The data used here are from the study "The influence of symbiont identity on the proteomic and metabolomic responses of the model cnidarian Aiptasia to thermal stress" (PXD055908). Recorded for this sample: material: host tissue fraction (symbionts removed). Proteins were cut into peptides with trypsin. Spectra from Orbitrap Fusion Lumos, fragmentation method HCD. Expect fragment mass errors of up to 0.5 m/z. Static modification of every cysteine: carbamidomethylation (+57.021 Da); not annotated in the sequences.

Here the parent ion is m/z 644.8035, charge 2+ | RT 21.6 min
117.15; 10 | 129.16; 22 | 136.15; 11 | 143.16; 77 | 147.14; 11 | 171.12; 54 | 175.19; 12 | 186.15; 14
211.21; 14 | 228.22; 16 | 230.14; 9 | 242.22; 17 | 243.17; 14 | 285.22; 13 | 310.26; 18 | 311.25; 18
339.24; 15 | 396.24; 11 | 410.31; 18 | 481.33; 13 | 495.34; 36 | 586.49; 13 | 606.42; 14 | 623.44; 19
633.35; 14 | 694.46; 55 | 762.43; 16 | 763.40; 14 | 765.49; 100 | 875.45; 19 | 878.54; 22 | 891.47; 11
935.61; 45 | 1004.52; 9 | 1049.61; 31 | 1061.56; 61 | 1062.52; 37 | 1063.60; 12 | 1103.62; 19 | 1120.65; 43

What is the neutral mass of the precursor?
M = (m/z − 1.00728) × 2 = 1287.592 Da.

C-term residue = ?
Arginine, symbol R.

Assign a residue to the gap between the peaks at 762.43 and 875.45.
The residue mass of leucine or isoleucine (L/I) is 113.08, which matches the gap of 113.02.

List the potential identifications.
VQGELEEAEER
Assignment confidence: very strong, 99%
Competing matches: none found

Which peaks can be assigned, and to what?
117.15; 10 [unknown] | 129.16; 22 [unknown] | 136.15; 11 [unknown] | 143.16; 77 [unknown] | 147.14; 11 [unknown] | 171.12; 54 [unknown] | 175.19; 12 [y1] | 186.15; 14 [unknown]
211.21; 14 [b2-NH3] | 228.22; 16 [b2] | 230.14; 9 [unknown] | 242.22; 17 [unknown] | 243.17; 14 [unknown] | 285.22; 13 [b3] | 310.26; 18 [unknown] | 311.25; 18 [unknown]
339.24; 15 [unknown] | 396.24; 11 [b4-H2O] | 410.31; 18 [unknown] | 481.33; 13 [unknown] | 495.34; 36 [unknown] | 586.49; 13 [y10-H2O^2+] | 606.42; 14 [unknown] | 623.44; 19 [unknown]
633.35; 14 [y5] | 694.46; 55 [unknown] | 762.43; 16 [y6] | 763.40; 14 [unknown] | 765.49; 100 [unknown] | 875.45; 19 [y7] | 878.54; 22 [unknown] | 891.47; 11 [unknown]
935.61; 45 [unknown] | 1004.52; 9 [y8] | 1049.61; 31 [unknown] | 1061.56; 61 [y9] | 1062.52; 37 [y9 isotope] | 1063.60; 12 [unknown] | 1103.62; 19 [unknown] | 1120.65; 43 [unknown]

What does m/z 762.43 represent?
The ion observed at m/z 762.43 is y6. It represents the last 6 residues (EEAEER), charge 1+.

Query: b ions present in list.
b2 and b3.

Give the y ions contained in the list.
y1, y5, y6, y7, y8 and y9.

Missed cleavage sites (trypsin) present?
Missed cleavages: none.